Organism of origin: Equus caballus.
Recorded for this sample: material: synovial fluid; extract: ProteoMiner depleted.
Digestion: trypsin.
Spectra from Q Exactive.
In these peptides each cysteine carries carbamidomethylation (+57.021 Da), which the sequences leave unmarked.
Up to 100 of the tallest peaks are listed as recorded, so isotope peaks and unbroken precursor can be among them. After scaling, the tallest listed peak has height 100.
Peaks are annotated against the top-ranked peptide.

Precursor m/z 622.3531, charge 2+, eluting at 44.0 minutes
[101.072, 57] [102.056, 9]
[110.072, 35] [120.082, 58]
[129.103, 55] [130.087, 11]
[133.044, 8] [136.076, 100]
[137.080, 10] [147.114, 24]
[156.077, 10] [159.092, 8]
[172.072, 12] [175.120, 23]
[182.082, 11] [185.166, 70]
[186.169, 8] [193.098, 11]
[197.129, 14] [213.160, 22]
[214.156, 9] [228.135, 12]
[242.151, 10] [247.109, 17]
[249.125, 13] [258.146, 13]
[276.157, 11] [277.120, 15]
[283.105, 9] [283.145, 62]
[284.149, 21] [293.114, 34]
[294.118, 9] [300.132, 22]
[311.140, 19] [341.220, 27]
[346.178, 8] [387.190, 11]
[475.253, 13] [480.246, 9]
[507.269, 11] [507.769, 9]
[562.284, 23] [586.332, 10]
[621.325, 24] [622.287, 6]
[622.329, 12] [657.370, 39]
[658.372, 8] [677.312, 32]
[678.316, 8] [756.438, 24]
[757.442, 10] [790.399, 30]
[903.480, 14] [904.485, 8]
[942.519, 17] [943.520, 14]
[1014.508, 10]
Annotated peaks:
147.114	y1
276.157	y2
475.253	y4
562.284	y5
677.312	y6
790.399	y7
903.480	y8
213.160	b2
341.220	b3
129.103	y1-18
130.087	y1-17
258.146	y2-18
387.190	y3-17
1014.508	y9-17
507.269	y9-18^2
185.166	a2
101.072	immonium Q
102.056	immonium E
186.169	a2+i
507.769	y9-18^2+i
678.316	y6+i
904.485	y8+i
Sequence: LVQLLDSAQEK, 99%
PTMs: none; Monoisotopic mass: 1242.6820 Da; Share of listed intensity explained: 39%; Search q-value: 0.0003; Measured neutral mass: 1242.692 Da; Order taken from the database: L1-V2, A8-Q9
Likely interfering peptide: NGQWVALNPSR [z=2] - b2 172.072, y1 175.120, b3 300.132, y5 586.332, y6 657.370, y7 756.438, y8 942.519